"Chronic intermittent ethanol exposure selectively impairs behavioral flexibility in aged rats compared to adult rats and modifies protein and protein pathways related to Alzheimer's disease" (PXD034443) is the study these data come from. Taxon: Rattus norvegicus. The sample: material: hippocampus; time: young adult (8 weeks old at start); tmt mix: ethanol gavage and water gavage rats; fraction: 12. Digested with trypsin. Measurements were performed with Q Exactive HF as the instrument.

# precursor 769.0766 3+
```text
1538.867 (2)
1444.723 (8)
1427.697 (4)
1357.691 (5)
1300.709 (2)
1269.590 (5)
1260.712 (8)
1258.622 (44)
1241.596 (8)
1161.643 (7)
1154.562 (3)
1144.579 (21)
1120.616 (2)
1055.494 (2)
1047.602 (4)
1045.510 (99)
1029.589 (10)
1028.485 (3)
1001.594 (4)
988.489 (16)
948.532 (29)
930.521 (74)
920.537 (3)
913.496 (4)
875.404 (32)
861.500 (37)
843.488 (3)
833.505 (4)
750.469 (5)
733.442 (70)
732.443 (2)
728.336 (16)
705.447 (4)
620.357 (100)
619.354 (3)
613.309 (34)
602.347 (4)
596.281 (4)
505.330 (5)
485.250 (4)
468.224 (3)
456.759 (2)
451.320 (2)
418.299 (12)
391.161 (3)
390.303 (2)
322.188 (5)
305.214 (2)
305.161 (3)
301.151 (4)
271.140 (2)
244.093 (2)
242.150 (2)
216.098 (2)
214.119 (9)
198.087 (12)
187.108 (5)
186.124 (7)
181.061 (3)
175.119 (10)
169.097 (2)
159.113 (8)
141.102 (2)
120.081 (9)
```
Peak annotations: [(120.081, "imm. F"), (159.113, "int. SV-CO"), (169.097, "int. SV-H2O"), (175.119, "y1+"), (186.124, "int. VN-CO"), (187.108, "int. SV"), (198.087, "int. QS-H2O"), (214.119, "int. VN"), (216.098, "int. QS"), (242.150, "int. LQ"), (244.093, "int. DQ"), (271.140, "int. NVG"), (301.151, "int. SVN"), (305.161, "y2-NH3+"), (305.214, "intact tag"), (322.188, "y2+"), (390.303, "a1+"), (391.161, "int. FDQ"), (418.299, "b1+"), (468.224, "y3-NH3+"), (485.250, "y3+"), (505.330, "b2+"), (596.281, "y4-NH3+"), (602.347, "b3-H2O+"), (613.309, "y4+"), (620.357, "b3+"), (705.447, "a4+"), (728.336, "y5+"), (733.442, "b4+"), (833.505, "a5+"), (843.488, "b5-H2O+"), (861.500, "b5+"), (875.404, "y6+"), (920.537, "a6+"), (930.521, "b6-H2O+"), (948.532, "b6+"), (988.489, "y7+"), (1028.485, "y8-NH3+"), (1029.589, "b7-H2O+"), (1045.510, "y8+"), (1047.602, "b7+"), (1144.579, "y9+"), (1161.643, "b8+"), (1241.596, "y10-NH3+"), (1258.622, "y10+"), (1260.712, "b9+"), (1300.709, "b10-NH3+"), (1357.691, "y11+"), (1427.697, "y12-NH3+"), (1444.723, "y12+")]
ID: [TMTpro]-LSDLQSVNVGLFDQYFR (very high, 99%)
Modifications: a TMTpro tag on the N-terminus; Elemental formula: C99[13C]7H162N24[15N]2O31; Error: +0.2 ppm; Bonds covered: 16 of 16; Protein's organism: Rattus norvegicus